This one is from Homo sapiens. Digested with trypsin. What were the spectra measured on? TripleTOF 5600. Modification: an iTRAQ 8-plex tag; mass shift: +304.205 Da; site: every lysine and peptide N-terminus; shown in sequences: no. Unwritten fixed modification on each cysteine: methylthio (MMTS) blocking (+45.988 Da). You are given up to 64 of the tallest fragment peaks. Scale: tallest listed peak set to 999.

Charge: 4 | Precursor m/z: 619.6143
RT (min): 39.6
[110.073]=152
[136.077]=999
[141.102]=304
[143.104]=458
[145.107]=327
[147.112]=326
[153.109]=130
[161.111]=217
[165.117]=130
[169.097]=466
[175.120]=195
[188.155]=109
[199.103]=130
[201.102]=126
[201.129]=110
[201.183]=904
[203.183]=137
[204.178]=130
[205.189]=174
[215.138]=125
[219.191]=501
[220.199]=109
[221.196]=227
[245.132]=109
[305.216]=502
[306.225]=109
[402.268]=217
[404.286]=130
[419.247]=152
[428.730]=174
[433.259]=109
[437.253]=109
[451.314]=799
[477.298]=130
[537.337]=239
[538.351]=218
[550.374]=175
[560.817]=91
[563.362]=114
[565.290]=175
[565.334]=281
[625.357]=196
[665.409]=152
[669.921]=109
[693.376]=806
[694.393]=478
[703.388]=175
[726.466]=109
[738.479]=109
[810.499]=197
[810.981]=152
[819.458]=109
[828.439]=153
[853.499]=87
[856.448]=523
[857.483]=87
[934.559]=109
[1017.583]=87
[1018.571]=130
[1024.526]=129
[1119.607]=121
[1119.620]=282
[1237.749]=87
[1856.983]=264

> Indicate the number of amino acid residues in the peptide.
Peptide length = 13 residues.

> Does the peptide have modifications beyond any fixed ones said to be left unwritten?
No, none to report.

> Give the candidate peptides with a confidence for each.
#1 PYQYPALTPEQKK 0.99

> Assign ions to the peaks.
m/z 136.077: imm Y
m/z 402.268: b1
m/z 451.314: y1
m/z 537.337: a2
m/z 565.334: b2
m/z 669.921: y6++
m/z 693.376: b3
m/z 726.466: y7++
m/z 810.499: y9++
m/z 856.448: b4
m/z 1024.526: b6
m/z 1119.620: b7-H2O
m/z 1237.749: y5

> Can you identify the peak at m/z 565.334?
The peak at m/z 565.334 belongs to b2, i.e. the first 2 residues (PY), charge 1+.

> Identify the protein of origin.
Fructose-bisphosphate aldolase A (ALDOA, P04075), residues 2 to 14.

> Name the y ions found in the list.
y1, y5, y6, y7 and y9.